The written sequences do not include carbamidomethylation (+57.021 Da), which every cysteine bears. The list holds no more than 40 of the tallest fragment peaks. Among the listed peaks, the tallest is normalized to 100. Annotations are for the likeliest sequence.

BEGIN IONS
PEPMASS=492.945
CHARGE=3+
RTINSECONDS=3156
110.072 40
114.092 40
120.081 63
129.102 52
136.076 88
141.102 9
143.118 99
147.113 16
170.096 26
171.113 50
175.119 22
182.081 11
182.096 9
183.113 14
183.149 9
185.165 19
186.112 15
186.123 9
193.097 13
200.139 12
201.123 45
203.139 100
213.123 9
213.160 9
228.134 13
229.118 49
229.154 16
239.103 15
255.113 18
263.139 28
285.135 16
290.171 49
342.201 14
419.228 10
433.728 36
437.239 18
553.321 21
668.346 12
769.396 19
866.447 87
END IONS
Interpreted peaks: y1 +R (175.119) | y4 +IHQ (553.321) | y5 +D (668.346) | y6 +T (769.396) | y7 +P (866.447) | y7++ (433.728) | b2 +AV (171.113) | a2 (143.118) | int(LDI) (342.201) | immonium H (110.072)
Top candidate: AVLDIVPTDIHQR (confidence 99%)
PTMs: none | Chemical formula: C65H109N19O20 | Theoretical neutral mass: 1475.8096 Da | Matched intensity: 33% | Bond coverage: 6 of 12 | Taxon: Equus caballus | Precursor neutral mass: 1475.813 Da | Residues the ladder does not order: A1-V2, L3-V6, I10-Q12

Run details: The sample was sourced from Equus caballus. The sample: material: synovial fluid; extract: ProteoMiner depleted. Digested with trypsin. Acquired on Q Exactive.